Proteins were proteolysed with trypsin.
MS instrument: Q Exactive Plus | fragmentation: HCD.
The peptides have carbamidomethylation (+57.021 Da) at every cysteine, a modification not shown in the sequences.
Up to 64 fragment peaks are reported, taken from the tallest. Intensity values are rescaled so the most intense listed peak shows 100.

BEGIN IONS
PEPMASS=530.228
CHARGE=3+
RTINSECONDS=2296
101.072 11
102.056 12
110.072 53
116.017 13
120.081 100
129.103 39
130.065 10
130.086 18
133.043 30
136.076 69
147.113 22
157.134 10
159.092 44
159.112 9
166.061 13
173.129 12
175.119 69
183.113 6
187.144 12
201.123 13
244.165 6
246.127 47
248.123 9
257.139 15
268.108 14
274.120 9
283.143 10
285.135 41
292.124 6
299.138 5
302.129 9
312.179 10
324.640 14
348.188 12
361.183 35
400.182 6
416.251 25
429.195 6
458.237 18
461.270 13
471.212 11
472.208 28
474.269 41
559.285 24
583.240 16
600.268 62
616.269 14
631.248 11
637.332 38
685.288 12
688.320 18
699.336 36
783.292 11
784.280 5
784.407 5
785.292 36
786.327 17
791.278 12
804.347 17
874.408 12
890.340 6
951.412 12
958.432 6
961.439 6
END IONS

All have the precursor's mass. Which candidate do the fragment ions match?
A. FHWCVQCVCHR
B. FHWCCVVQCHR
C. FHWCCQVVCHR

B. b and y ions matched: 7 for A, 11 for B and 8 for C.

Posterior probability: 99%
Peak assignments:
y_1 175.119
y_2 312.179
y_3 472.208
y_4 600.268
y_5 699.336
y_7 958.432
b_2 285.135
b_3 471.212
b_4 631.248
b_5 791.278
b_6 890.340
y_4-NH3 583.240
y_4-NH3²⁺ 292.124
a_2 257.139
imm Q 101.072
imm H 110.072
imm F 120.081
imm C(cam) 133.043
imm W 159.092
Probably co-isolated: VSWETPEGR, 2+, precursor 530.76. Ions: y_3 361.183, y_4 458.237, y_5 559.285, y_7 874.408, y_8 961.439